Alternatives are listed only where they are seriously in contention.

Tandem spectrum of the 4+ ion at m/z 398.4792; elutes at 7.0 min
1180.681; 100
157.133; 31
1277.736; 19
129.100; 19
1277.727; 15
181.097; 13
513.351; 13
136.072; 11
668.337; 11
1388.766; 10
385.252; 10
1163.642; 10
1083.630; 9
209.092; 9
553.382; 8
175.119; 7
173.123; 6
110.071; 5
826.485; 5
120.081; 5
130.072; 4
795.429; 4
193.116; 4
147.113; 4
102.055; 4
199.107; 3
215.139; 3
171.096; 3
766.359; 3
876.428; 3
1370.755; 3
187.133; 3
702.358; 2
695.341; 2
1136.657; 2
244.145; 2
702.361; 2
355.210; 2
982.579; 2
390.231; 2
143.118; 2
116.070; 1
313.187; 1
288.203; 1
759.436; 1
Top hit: AIEPPTRPTDKPLR (near certain)
PTMs: none; Molecular formula: C70H119N21O21; Precursor mass error: -0.8 ppm; Matched intensity: 66%; Bond coverage: 9 of 13; Precursor neutral mass: 1589.888 Da; Specificity: one end was not made by the enzyme
Peak assignments: [(175.119, "y1"), (288.203, "y2"), (385.252, "y3"), (513.351, "y4"), (826.485, "y7"), (982.579, "y8"), (1083.630, "y9"), (1180.681, "y10"), (1277.736, "y11"), (1163.642, "y10-NH3"), (1388.766, "y12-H2O"), (157.133, "a2"), (181.097, "internal PT-H2O"), (199.107, "internal PT"), (355.210, "internal PTR"), (668.337, "internal PTRPTD"), (102.055, "immonium E")]

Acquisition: Cleavage enzyme: trypsin.